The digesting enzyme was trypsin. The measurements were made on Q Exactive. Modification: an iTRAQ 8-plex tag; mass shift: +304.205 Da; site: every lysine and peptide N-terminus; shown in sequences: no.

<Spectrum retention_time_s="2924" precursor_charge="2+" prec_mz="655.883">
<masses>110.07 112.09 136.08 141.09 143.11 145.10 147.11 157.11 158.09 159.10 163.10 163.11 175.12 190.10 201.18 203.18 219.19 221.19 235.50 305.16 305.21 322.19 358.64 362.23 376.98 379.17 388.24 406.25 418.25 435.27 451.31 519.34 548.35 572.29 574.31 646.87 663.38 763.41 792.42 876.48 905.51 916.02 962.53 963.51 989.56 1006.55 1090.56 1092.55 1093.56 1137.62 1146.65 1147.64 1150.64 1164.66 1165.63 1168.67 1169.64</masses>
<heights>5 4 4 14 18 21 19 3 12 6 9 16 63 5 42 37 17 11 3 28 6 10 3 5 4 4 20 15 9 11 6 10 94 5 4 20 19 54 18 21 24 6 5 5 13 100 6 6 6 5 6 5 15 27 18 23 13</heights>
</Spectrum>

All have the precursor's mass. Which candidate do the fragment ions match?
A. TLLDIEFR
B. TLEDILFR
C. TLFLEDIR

B - TLEDILFR.

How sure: 0.99
Matched peaks:
112.09,imm(R-NH3)
157.11,y1-H2O
158.09,y1-NH3
175.12,y1
305.16,y2-NH3
305.21,whole tag
322.19,y2
406.25,b1
418.25,y3-NH3
435.27,y3
519.34,b2
548.35,y4
646.87,prec-H2O(2+)
663.38,y5
763.41,b4
792.42,y6
876.48,b5
905.51,y7
989.56,b6